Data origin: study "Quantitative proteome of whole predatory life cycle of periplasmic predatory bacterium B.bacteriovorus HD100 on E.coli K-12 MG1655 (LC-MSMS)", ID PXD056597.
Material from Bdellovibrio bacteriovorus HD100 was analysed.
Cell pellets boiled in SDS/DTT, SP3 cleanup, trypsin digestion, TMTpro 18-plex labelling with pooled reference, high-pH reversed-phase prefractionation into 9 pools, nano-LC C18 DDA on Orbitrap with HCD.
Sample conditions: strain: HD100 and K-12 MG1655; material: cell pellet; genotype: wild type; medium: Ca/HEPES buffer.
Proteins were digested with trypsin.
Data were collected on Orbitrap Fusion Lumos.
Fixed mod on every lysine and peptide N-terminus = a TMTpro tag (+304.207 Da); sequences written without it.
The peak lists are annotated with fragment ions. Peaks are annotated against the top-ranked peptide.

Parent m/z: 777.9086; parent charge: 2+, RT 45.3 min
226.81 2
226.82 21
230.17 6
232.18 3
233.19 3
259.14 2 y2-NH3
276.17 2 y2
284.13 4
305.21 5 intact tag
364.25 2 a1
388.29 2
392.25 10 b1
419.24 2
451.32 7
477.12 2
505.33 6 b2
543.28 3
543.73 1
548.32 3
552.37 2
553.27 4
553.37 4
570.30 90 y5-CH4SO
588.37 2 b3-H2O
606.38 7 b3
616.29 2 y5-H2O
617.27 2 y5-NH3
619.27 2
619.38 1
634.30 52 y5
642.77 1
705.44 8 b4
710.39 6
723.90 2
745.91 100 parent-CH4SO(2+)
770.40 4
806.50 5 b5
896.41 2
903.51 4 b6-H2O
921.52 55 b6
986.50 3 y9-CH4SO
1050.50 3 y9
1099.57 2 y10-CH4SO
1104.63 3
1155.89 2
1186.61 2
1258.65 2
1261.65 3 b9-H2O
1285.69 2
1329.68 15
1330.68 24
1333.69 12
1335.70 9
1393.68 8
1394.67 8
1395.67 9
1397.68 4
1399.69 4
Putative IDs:
* SITVTDPNM[Oxidation]TR - 0.99
PTMs: oxidation on M9; Precursor mass error: -1.1 ppm; Matched intensity: 65%; Backbone bonds with an ion: 7 of 10; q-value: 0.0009; Residues whose order the peaks leave open: P7-M9, T10-R11